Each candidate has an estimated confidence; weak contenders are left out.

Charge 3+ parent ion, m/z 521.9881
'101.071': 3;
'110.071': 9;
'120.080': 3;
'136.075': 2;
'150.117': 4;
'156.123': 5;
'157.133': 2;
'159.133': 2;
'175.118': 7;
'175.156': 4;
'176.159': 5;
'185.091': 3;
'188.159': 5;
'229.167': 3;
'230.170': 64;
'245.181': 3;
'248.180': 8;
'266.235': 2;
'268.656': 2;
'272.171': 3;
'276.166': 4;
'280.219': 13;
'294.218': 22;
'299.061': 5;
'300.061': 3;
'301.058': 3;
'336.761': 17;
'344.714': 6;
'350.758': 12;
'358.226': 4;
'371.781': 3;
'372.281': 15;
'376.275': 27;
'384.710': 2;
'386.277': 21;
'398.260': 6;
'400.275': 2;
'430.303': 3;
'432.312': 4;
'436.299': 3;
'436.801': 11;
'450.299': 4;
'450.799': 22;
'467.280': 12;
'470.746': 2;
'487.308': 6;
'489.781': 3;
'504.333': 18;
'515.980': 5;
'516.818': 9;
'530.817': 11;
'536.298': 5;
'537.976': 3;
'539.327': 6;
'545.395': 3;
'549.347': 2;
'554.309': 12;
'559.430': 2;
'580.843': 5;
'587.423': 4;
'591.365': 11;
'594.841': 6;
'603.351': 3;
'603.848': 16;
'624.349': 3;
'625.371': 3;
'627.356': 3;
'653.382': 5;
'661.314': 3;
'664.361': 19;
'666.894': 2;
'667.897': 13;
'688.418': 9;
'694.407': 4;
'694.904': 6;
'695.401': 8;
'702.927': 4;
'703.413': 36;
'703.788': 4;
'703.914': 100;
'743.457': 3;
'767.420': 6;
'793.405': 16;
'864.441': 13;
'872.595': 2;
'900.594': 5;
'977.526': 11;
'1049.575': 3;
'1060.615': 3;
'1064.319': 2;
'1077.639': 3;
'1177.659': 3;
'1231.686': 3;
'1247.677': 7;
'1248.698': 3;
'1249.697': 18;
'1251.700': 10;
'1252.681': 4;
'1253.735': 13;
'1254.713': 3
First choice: (+229.16)-K(+229.16)LAEC(+57.02)QK(+229.16)
ID confidence: 99%
Mods: a TMT 6/10/11-plex tag on the N-terminus, a TMT 6/10/11-plex tag on K1, carbamidomethylation on C5 and a TMT 6/10/11-plex tag on K7; Monoisotopic mass: 1562.9423 Da; Precursor error: +0.1 ppm; Explained intensity: 34%; From protein: Hsp90 co-chaperone Cdc37 (CDC37, O57476)
Fragment annotation:
immonium Q: 101.07
cleaved tag: 230.17
b1²⁺: 294.22
b2²⁺: 350.76
y1: 376.28
b3²⁺: 386.28
b4²⁺: 450.80
y2-NH3: 487.31
y2: 504.33
prec-H2O³⁺: 515.98
b5²⁺: 530.82
a1: 559.43
b1: 587.42
b6²⁺: 594.84
y3: 664.36
y4: 793.41
y5: 864.44
a4: 872.60
b4: 900.59
y6: 977.53
b5: 1060.62

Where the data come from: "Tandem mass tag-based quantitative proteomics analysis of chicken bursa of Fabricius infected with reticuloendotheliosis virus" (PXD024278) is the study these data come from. Derived from Gallus gallus. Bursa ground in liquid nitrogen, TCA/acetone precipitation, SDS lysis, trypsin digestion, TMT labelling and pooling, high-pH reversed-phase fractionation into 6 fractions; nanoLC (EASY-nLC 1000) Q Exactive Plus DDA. Digest: trypsin. Instrument and fragmentation method: Q Exactive Plus, HCD.